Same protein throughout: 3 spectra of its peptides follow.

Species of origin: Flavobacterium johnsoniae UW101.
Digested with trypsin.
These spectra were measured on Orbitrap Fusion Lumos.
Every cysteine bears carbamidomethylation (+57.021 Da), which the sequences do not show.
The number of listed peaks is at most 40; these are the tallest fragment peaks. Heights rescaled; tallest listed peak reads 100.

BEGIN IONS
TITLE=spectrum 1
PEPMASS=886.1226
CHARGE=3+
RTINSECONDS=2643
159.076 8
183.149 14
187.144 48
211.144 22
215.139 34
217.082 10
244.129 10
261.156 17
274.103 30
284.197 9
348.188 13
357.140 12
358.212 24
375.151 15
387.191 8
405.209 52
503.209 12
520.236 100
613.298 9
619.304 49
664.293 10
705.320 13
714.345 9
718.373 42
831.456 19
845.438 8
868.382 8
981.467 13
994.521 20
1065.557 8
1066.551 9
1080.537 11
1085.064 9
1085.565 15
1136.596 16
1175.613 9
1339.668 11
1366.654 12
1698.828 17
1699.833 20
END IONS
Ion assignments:
m/z 261.156: y2 +NK
m/z 348.188: y3 +S
m/z 405.209: y4 +G
m/z 520.236: y5 +N[Deamidated]
m/z 619.304: y6 +V
m/z 718.373: y7 +V
m/z 831.456: y8 +I
m/z 994.521: y9 +Y
m/z 1065.557: y10 +A
m/z 1136.596: y11 +A
m/z 1366.654: y13 +DD
m/z 1698.828: y16 +GFK
m/z 1085.064: y20++
m/z 215.139: b2 +IT
m/z 387.191: b4 +GD
m/z 845.438: b8
m/z 244.129: y2-NH3
m/z 503.209: y5-NH3
m/z 187.144: a2
m/z 159.076: int TG
m/z 183.149: int PL-CO
m/z 211.144: int PL
m/z 217.082: int DT
m/z 274.103: int TGD
m/z 358.212: int PLF
m/z 375.151: int TGDT
m/z 1085.565: y20++ iso1
m/z 1699.833: y16 iso1
Proposed sequence: ITGDTPLFIGFKDDAAYIVVN[Deamidated]GSNK
Confidence: very high

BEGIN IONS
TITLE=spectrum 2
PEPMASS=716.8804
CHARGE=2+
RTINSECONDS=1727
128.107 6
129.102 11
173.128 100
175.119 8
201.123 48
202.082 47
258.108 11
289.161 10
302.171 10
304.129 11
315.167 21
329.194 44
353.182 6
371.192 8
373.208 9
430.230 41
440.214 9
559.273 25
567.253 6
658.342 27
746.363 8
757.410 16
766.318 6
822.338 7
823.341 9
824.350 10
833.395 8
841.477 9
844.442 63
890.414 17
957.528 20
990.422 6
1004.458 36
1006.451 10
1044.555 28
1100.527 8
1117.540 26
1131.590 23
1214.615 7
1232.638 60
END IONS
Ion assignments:
m/z 373.208: y3 +PEK
m/z 430.230: y4 +G
m/z 559.273: y5 +E
m/z 658.342: y6 +V
m/z 757.410: y7 +V
m/z 844.442: y8 +S
m/z 957.528: y9 +I
m/z 1044.555: y10 +S
m/z 1131.590: y11 +S
m/z 1232.638: y12 +T
m/z 201.123: b2 +TV
m/z 302.171: b3 +T
m/z 129.102: y1-H2O
m/z 371.192: b4-H2O
m/z 173.128: a2
Proposed sequence: TVTSSISVVEGPEK
Confidence: very high

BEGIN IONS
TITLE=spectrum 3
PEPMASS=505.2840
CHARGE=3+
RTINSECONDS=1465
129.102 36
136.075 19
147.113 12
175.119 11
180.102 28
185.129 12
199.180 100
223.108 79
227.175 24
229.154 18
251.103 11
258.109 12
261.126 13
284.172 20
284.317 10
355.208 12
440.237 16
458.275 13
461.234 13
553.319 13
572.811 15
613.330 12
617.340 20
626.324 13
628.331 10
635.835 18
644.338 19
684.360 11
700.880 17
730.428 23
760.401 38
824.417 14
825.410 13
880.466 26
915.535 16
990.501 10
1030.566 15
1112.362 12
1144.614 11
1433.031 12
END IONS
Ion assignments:
m/z 147.113: y1 +K
m/z 284.172: y2 +H
m/z 355.208: y3 +A
m/z 617.340: y5 +YV
m/z 730.428: y6 +L
m/z 915.535: y8 +GK
m/z 458.275: y8++
m/z 1030.566: y9 +D
m/z 1144.614: y10 +N
m/z 572.811: y10++
m/z 644.338: y11++ +E[Methyl]
m/z 700.880: y12++ +I
m/z 227.175: b2 +II
m/z 129.102: y1-H2O
m/z 199.180: a2
m/z 258.109: int E[Methyl]N
m/z 136.075: imm Y
Proposed sequence: IIE[Methyl]NDGKLYVAHK
Confidence: high

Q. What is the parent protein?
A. Hypothetical lipoprotein (Fjoh_0092, A5FNU6).

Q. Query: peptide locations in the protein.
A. ITGDTPLFIGFKDDAAYIVVNGSNK (76-100), TVTSSISVVEGPEK (157-170), IIENDGKLYVAHK (171-183).

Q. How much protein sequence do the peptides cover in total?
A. 15%, that is 52 of 355 residues.